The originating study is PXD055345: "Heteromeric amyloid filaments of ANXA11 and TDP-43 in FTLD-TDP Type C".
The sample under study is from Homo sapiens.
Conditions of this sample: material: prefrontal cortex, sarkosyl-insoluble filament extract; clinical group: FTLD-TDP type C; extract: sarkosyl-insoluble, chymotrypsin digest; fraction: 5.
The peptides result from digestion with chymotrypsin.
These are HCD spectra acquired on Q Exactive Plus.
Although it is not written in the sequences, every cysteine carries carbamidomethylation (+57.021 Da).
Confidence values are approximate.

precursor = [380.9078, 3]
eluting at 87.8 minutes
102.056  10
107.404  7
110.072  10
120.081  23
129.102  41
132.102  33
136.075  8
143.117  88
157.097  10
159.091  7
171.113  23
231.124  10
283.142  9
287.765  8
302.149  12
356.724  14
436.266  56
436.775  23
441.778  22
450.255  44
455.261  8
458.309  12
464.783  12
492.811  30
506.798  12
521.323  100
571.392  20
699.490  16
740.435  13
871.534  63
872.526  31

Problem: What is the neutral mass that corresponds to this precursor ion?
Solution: First m/z − 1.00728, then × 3: 1139.702 Da.

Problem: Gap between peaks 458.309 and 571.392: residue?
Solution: A residue mass of 113.084, that of leucine or isoleucine (L/I), matches the observed gap of 113.083.

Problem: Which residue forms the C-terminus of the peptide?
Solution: It is leucine or isoleucine (L/I).

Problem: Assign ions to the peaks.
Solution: [(132.102, "y(1) +L"), (458.309, "y(4) +RGI"), (571.392, "y(5) +I"), (699.490, "y(6) +K"), (871.534, "y(8) +GD"), (436.266, "y(8)²⁺"), (492.811, "y(9)²⁺ +I"), (521.323, "y(10)²⁺ +G"), (157.097, "b(2) +VG"), (129.102, "a(2)"), (143.117, "int(GI-CO)"), (171.113, "int(GI)")]

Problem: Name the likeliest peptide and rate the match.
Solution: VGIGDKIRGIL
Confidence: 99%
Other contenders: none

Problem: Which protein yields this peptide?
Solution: ATP synthase F(1) complex subunit gamma, mitochondrial (ATP5F1C, P36542), residues 131 to 141.

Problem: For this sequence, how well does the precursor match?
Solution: The error is -0.9 ppm relative to the theoretical m/z of 380.9082.